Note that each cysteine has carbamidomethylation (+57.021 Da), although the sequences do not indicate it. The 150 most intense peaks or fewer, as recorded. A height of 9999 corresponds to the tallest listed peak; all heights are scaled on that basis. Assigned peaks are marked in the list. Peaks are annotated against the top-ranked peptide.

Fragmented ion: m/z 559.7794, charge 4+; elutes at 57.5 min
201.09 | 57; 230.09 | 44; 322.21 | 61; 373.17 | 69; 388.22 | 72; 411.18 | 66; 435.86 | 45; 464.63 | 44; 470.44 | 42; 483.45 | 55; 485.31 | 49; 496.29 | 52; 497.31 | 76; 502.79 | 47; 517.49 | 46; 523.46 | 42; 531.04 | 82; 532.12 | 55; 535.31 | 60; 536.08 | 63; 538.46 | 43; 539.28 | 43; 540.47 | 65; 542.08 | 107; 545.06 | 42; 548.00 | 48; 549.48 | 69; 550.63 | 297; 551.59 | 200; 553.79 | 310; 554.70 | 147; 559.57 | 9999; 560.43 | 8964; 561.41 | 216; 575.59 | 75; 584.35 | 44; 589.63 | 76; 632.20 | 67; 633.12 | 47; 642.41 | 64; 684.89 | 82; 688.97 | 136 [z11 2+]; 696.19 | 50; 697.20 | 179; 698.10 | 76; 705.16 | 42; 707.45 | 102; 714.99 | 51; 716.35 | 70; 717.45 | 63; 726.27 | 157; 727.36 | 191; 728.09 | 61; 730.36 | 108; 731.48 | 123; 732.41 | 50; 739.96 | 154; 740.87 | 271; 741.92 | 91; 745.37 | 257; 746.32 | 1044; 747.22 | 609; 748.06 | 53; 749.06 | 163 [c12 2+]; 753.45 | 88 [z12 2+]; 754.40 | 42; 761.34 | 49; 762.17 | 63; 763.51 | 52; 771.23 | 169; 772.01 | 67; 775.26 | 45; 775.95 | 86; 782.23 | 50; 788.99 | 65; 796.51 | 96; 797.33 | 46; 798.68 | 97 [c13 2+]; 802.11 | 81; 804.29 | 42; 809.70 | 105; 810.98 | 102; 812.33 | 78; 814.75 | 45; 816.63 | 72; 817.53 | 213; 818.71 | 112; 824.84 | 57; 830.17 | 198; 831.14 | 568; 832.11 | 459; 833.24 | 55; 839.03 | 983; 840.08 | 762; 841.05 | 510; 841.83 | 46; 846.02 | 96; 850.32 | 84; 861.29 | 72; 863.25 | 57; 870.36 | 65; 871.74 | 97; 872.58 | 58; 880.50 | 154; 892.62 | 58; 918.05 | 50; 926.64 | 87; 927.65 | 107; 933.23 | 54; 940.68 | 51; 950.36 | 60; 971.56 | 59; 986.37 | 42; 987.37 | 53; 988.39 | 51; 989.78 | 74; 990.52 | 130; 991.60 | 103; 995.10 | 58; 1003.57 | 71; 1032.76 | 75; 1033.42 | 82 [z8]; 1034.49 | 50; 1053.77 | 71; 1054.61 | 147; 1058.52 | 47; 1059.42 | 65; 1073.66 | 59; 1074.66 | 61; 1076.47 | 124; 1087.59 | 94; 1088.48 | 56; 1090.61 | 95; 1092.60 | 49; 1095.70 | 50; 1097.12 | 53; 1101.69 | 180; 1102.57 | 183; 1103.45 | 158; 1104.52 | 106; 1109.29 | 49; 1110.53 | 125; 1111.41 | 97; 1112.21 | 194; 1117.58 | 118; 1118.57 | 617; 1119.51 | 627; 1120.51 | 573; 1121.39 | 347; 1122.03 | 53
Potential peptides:
- KLECIAEDVEYEVFHVQK [good, 90%]
PTMs: only the fixed ones; Chemical formula: C100H154N24O32S; Error: +0.1 ppm; Matched intensity: 1%; Cleavages seen: 5 of 17; From protein: Putative glutamine amidotransferase YLR126C (YLR126C, Q12288)

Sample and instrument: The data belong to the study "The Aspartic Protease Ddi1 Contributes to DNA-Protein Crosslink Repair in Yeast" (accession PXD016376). Source organism: Saccharomyces cerevisiae. Sample conditions: material: chromatin fraction. Enzymatic digestion was performed using trypsin. The fragmentation method was EThcD, and the measurements were made on Orbitrap Fusion. Low-resolution MS/MS; allow 0.5 m/z on fragment masses.